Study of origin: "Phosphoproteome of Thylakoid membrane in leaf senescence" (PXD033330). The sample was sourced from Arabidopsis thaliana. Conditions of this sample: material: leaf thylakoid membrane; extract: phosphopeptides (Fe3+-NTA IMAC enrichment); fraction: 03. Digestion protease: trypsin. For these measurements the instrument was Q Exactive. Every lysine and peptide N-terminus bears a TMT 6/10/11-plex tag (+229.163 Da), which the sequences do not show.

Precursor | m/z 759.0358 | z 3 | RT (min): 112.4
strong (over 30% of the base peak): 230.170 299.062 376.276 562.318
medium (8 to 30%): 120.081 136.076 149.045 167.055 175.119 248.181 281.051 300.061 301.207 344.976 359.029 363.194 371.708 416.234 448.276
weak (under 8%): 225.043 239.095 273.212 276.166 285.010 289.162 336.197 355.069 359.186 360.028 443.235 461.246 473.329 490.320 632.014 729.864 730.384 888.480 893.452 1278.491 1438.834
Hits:
1) AFNPTQAEETYSM(ox)VTANR (90%)
Modifications: oxidation on M13
Bonds covered: 7 of 17
Protein match: Photosystem II D2 protein (psbD, P56761)
Location: 235-252
Taxon: Arabidopsis thaliana
Observed mass: 2274.086 Da
Stretches of unproven order: P4-Q6, A7-V14, T15-A16
Assignments: 120.081 -> immonium F, 136.076 -> immonium Y, 175.119 -> y1, 230.170 -> tag ion, 273.212 -> a1, 289.162 -> y2, 301.207 -> b1, 443.235 -> y4-H2O, 448.276 -> b2, 461.246 -> y4, 562.318 -> b3, 730.384 -> y7-CH4SO, 888.480 -> b6, 893.452 -> y8-CH4SO